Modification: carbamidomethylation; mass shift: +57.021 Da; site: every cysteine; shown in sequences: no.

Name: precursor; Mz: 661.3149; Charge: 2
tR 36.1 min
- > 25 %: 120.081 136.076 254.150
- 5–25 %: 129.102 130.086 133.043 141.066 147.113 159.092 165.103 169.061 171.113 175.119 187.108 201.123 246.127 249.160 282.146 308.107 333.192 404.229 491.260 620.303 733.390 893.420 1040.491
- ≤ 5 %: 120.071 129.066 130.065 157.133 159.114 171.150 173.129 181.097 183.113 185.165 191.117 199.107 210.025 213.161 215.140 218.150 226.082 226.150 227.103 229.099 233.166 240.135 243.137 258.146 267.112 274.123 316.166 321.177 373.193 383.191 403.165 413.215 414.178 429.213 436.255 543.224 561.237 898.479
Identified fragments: [(147.11, "y1 +K"), (333.19, "y2 +W"), (404.23, "y3 +A"), (491.26, "y4 +S"), (620.30, "y5 +E"), (733.39, "y6 +L"), (893.42, "y7 +C"), (1040.49, "y8 +F"), (169.06, "b2 +N[-17.0265]A"), (282.15, "b3 +L"), (429.21, "b4 +F"), (129.10, "y1-H2O"), (130.09, "y1-NH3"), (316.17, "y2-NH3"), (141.07, "a2"), (254.15, "a3"), (246.13, "internal CL-CO"), (274.12, "internal CL"), (308.11, "internal FC"), (403.17, "internal CLE"), (120.08, "immonium F"), (133.04, "immonium C(cam)"), (159.09, "immonium W")]
Candidate peptides:
#1 N[-17.0265]ALFCLESAWK [75%]
#2 another sequence or form [25%]
Precursor neutral mass: 1320.615 Da

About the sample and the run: Sample: Homo sapiens. Experimental condition: material: serum; clinical group: HLA-conferred type 1 diabetes risk. Digestion protease: trypsin. Precursors were fragmented using HCD; instrument: Q Exactive HF.